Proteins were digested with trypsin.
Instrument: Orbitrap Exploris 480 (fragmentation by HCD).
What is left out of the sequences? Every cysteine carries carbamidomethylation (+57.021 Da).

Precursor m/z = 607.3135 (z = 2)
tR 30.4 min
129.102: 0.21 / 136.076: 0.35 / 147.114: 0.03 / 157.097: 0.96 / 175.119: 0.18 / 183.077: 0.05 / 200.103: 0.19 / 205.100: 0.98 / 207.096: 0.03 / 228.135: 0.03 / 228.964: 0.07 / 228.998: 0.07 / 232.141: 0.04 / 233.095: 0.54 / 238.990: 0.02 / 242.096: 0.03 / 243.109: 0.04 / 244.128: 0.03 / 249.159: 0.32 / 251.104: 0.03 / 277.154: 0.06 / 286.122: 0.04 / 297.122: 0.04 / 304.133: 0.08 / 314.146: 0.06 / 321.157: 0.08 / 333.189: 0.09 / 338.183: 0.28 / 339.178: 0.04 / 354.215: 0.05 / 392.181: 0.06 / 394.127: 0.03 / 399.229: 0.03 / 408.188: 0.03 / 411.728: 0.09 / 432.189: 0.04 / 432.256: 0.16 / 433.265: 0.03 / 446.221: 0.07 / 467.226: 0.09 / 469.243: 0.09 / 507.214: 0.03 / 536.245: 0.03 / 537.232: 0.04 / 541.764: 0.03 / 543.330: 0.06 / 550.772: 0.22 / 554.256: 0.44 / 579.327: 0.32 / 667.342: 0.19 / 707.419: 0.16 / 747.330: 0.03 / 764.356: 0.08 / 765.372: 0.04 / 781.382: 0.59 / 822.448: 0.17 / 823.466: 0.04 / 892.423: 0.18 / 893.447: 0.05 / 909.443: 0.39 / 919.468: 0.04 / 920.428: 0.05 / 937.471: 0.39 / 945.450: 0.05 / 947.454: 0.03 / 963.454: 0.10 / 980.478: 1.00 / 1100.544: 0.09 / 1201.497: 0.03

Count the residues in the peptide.
10 residues long.

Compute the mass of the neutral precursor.
Result 1212.612 Da; calc: (m/z − 1.00728) × 2.

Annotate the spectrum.
175.119 y1, 232.141 y2, 333.189 y3, 432.256 y4, 579.327 y5, 707.419 y6, 354.215 y6++, 822.448 y7, 411.728 y7++, 937.471 y8, 469.243 y8++, 1100.544 y9, 550.772 y9++, 277.154 b2, 392.181 b3, 507.214 b4, 919.468 y8-H2O, 541.764 y9-H2O++, 764.356 b6-H2O, 249.159 a2, 394.127 internal YDD, 136.076 immonium Y

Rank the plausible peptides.
1) LYDDKFVTGR	0.98

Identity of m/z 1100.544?
The ion y9 accounts for m/z 1100.544: the last 9 residues (YDDKFVTGR), charge 1+.

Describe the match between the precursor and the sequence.
Theoretical m/z = 607.3142, thus error = -1.2 ppm.